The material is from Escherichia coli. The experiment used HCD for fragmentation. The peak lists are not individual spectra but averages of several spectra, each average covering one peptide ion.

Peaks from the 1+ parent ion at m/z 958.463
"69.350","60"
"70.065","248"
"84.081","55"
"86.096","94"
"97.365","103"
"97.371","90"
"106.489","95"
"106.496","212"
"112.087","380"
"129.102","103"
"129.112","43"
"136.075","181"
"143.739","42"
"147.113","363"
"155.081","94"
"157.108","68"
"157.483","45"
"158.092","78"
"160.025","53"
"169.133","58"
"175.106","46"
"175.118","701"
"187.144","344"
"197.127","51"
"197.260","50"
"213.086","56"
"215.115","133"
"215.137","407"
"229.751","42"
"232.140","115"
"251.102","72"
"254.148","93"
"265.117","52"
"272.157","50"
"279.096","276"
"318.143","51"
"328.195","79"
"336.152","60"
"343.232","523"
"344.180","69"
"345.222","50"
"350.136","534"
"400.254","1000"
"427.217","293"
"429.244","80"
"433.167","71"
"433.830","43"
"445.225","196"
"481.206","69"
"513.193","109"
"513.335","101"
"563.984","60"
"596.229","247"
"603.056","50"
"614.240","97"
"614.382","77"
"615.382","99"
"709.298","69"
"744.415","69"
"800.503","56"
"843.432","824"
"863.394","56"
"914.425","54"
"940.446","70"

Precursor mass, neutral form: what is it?
957.456 Da [(m/z − 1.00728) × 1].

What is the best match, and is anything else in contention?
DYAYTIGR [secure]

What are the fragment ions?
86.096: imm. L/I
112.087: imm. R-NH3
129.112: imm. R
136.075: imm. Y
157.108: y1-H2O
175.118: y1
232.140: y2
251.102: a2
254.148: internal TIG-H2O
272.157: internal TIG
279.096: b2
318.143: internal AYT-H2O
336.152: internal AYT
345.222: y3
350.136: b3
429.244: y4-NH3
513.193: b4
596.229: b5-H2O
614.240: b5
843.432: y7
940.446: prec-H2O

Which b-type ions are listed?
b2, b3, b4 and b5.

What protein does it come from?
Metalloprotease PmbA (pmbA, P0AFK0), residues 204 to 211.

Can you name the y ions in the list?
y1, y2, y3 and y7.